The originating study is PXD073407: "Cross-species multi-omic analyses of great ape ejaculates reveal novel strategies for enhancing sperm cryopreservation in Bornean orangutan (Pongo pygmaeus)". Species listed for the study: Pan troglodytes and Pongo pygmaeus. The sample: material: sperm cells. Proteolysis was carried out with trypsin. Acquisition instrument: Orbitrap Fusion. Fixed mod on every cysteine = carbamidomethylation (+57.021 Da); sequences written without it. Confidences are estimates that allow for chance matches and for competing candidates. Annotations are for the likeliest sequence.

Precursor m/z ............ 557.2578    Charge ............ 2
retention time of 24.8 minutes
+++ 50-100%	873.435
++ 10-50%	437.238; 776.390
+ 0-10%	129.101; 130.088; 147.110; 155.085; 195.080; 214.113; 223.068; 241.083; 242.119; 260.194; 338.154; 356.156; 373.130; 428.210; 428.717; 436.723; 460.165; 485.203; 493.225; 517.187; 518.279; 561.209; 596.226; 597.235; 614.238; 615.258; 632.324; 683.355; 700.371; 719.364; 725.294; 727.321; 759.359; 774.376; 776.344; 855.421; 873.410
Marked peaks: 260.194 (y2+ +IK) | 518.279 (y4+ +EE) | 632.324 (y5+ +N) | 719.364 (y6+ +S) | 776.390 (y7+ +G) | 873.435 (y8+ +P) | 241.083 (b2+ +[-17.0265]-QE) | 596.226 (b6+) | 129.101 (y1-H2O+) | 130.088 (y1-NH3+) | 759.359 (y7-NH3+) | 855.421 (y8-H2O+) | 428.210 (y8-H2O++) | 493.225 (y9-NH3++) | 223.068 (b2-H2O+) | 356.156 (internal PGSN) | 460.165 (internal SNEE) | 485.203 (internal PGSNE) | 614.238 (internal PGSNEE)
Top hit: [-17.0265]-QEPGSNEEIK, confident
Mass error: +2.2 ppm
Matched intensity: 75%